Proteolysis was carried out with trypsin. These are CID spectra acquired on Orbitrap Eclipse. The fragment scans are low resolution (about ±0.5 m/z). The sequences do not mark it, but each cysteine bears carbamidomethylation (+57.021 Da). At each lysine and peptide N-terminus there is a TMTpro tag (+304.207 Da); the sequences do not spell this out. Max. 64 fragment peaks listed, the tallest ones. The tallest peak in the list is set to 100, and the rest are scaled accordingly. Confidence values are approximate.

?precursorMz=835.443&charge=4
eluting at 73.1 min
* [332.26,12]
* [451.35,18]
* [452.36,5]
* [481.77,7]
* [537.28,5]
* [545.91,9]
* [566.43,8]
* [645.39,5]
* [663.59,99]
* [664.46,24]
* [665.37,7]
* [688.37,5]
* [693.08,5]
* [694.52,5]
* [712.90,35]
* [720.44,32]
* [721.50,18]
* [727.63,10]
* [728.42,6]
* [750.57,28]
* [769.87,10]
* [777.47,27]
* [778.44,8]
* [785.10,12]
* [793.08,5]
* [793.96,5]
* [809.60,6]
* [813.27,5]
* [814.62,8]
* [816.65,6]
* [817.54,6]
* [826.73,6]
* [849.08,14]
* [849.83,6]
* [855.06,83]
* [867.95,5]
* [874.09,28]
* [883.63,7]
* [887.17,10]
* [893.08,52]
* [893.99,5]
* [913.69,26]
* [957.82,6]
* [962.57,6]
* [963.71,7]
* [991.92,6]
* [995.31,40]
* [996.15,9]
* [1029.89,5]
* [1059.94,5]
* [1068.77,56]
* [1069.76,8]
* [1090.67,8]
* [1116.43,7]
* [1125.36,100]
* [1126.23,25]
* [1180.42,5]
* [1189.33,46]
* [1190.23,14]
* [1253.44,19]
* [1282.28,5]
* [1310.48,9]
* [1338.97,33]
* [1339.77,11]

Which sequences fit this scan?
TKIDCDNLEQYFIQQGGGPDK
Reliability: 0.99

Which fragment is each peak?
y3++ at 332.26, y1+ at 451.35, y1+ iso1 at 452.36, y7++ at 481.77, y8++ at 545.91, y2+ at 566.43, y3-H2O+ at 645.39, y3+ at 663.59, y3+ iso1 at 664.46, y4+ at 720.44, y4+ iso1 at 721.50, y5+ at 777.47, y5+ iso1 at 778.44, b8++ at 785.10, y6-NH3+ at 817.54, b10++ at 913.69, y7+ at 962.57, b11++ at 995.31, b12++ at 1068.77, y8+ at 1090.67, b13++ at 1125.36, b14++ at 1189.33, b15++ at 1253.44, b17++ at 1310.48, b18++ at 1338.97

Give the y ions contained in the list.
y1, y2, y3, y4, y5, y7 and y8.

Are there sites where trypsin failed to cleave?
After K2; 1 in total.

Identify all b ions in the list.
b8, b10, b11, b12, b13, b14, b15, b17 and b18.